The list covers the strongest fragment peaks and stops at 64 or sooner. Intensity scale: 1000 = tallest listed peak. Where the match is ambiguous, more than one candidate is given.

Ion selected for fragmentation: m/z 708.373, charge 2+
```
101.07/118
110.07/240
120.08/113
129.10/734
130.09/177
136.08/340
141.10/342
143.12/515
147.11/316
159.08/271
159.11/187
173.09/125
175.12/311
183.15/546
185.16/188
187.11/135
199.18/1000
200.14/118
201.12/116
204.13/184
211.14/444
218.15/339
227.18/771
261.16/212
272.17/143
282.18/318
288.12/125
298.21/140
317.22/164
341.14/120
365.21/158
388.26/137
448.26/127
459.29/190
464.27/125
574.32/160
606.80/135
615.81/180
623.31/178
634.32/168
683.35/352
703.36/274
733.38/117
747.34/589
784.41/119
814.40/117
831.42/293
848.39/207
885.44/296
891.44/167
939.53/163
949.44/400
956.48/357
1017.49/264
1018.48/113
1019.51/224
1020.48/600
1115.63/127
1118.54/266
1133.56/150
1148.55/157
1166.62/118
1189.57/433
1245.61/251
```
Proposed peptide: LLATE(cam)QEDAAVAK
Match probability: 90%
Formula: C60H102N16O23 | Intensity explained: 37% | Species: Equus caballus
Marked peaks:
```
101.07/118 = imm(Q)
110.07/240 = ?
120.08/113 = ?
129.10/734 = y1-H2O
130.09/177 = y1-NH3
136.08/340 = ?
141.10/342 = ?
143.12/515 = ?
147.11/316 = y1
159.08/271 = ?
159.11/187 = ?
173.09/125 = ?
175.12/311 = ?
183.15/546 = ?
185.16/188 = ?
187.11/135 = ?
199.18/1000 = a2
200.14/118 = y2-H2O
201.12/116 = y2-NH3
204.13/184 = ?
211.14/444 = ?
218.15/339 = y2
227.18/771 = b2
261.16/212 = ?
272.17/143 = ?
282.18/318 = ?
288.12/125 = ?
298.21/140 = b3
317.22/164 = y3
341.14/120 = ?
365.21/158 = ?
388.26/137 = y4
448.26/127 = ?
459.29/190 = y5
464.27/125 = ?
574.32/160 = y6
606.80/135 = ?
615.81/180 = ?
623.31/178 = ?
634.32/168 = ?
683.35/352 = ?
703.36/274 = y7
733.38/117 = ?
747.34/589 = ?
784.41/119 = ?
814.40/117 = y8-NH3
831.42/293 = y8
848.39/207 = ?
885.44/296 = ?
891.44/167 = ?
939.53/163 = ?
949.44/400 = ?
956.48/357 = ?
1017.49/264 = y9
1018.48/113 = ?
1019.51/224 = ?
1020.48/600 = ?
1115.63/127 = ?
1118.54/266 = y10
1133.56/150 = ?
1148.55/157 = ?
1166.62/118 = ?
1189.57/433 = y11
1245.61/251 = ?
```

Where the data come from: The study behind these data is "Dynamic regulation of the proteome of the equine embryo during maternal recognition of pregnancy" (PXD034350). Taxonomy: Equus caballus. Experimental condition: material: embryo (conceptus). The protease used was trypsin. Which instrument and fragmentation? Q Exactive HF and HCD.